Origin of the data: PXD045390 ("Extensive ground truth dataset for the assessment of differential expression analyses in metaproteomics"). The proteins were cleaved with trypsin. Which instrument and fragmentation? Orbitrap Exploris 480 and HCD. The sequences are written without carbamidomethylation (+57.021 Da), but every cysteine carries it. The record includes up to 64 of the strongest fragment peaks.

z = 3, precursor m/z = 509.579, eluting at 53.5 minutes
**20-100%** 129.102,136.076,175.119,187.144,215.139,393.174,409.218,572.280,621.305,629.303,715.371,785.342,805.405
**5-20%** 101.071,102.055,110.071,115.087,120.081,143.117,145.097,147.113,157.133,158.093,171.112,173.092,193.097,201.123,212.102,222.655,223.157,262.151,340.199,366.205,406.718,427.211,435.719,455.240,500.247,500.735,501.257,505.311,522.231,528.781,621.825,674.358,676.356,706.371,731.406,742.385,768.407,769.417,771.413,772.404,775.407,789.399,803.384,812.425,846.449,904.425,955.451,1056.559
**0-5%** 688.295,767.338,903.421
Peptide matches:
#1 PNKSEGGDLGYFSR (99%)
Modified residues: none
Elemental formula: C66H99N19O23
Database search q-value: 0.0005
Peptide ends: one end was not made by the enzyme
Assignments: 629.30: y5, 409.22: y3, 785.34: b8, 136.08: Y immonium, 175.12: y1, 393.17: b8++, 572.28: y4, 262.15: y2, 120.08: F immonium, 742.39: y6, 102.06: E immonium, 212.10: b2, 955.45: b10, 158.09: y1-NH3, 340.20: b3, 767.34: b8-H2O